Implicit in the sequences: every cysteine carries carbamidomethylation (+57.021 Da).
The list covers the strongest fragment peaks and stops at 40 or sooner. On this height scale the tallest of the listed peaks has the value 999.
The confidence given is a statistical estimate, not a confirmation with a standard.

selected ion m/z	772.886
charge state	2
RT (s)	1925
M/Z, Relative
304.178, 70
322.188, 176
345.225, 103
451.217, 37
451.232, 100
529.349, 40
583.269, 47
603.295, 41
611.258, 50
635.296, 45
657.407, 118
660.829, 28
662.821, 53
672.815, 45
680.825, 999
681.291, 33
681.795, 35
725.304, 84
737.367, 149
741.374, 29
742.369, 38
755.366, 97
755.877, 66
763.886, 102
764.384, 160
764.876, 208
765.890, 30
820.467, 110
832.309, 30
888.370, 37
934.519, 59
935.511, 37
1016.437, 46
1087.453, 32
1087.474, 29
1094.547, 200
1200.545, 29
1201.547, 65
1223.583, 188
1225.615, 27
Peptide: ALHECNYQAIGLR
Reliability: 0.99
Elemental formula: C66H105N21O20S | Theoretical neutral mass: 1543.7565 Da | Share of listed intensity explained: 76% | Bond coverage: 10 of 12 | Source protein: Nicotinate phosphoribosyltransferase (XAT740_LOCUS16257, A0A814L5I4) | Location: 357-369 | Precursor neutral mass: 1543.757 Da | Order not shown by the fragments: G11-R13
Ion assignments:
- b3-H2O, 304.178
- b3, 322.188
- y3, 345.225
- b4, 451.232
- y5, 529.349
- a5, 583.269
- y10-H2O²⁺, 603.295
- b5, 611.258
- y6, 657.407
- y11²⁺, 680.825
- b6, 725.304
- y12²⁺, 737.367
- parent-H2O²⁺, 763.886
- parent-NH3²⁺, 764.384
- y7, 820.467
- b7, 888.370
- y8, 934.519
- b8, 1016.437
- b9, 1087.453
- y9, 1094.547
- b10, 1200.545
- y10, 1223.583

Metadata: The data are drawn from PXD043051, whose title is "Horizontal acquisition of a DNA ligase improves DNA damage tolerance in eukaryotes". Biological source: Adineta vaga. For digestion, trypsin was used. The data come from timsTOF Pro.